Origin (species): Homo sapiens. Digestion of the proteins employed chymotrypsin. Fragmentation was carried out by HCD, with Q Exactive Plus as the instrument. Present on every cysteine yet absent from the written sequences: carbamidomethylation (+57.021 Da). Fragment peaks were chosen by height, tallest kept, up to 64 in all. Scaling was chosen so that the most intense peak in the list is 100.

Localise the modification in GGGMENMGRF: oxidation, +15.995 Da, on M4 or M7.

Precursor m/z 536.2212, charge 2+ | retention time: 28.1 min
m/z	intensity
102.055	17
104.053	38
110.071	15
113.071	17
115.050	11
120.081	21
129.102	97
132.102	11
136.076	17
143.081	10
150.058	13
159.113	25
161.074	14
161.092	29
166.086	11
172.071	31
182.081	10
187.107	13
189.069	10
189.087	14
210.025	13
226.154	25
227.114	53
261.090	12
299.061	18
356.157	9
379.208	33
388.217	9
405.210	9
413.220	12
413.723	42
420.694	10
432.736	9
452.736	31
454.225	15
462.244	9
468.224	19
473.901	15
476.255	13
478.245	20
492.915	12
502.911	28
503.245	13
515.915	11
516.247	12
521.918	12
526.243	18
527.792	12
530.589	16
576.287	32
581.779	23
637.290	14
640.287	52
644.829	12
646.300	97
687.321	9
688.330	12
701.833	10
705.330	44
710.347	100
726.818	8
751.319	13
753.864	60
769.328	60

The modification is placed on M7, which gives GGGMENM[+15.9949]GRF. M7 accounts for y4 at 526.243, y5 at 640.287 and y6 at 769.328, which M4 cannot do.

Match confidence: 0.99
Ions assigned: y1 +F at 166.086; y3 +GR at 379.208; y4 +M[+15.9949] at 526.243; y5 +N at 640.287; y6 +E at 769.328; b2 +GG at 115.050; b3 +G at 172.071; y4-CH4SO at 462.244; y5-CH4SO at 576.287; y6-CH4SO at 705.330; y6-H2O at 751.319; E immonium at 102.055; M immonium at 104.053; F immonium at 120.081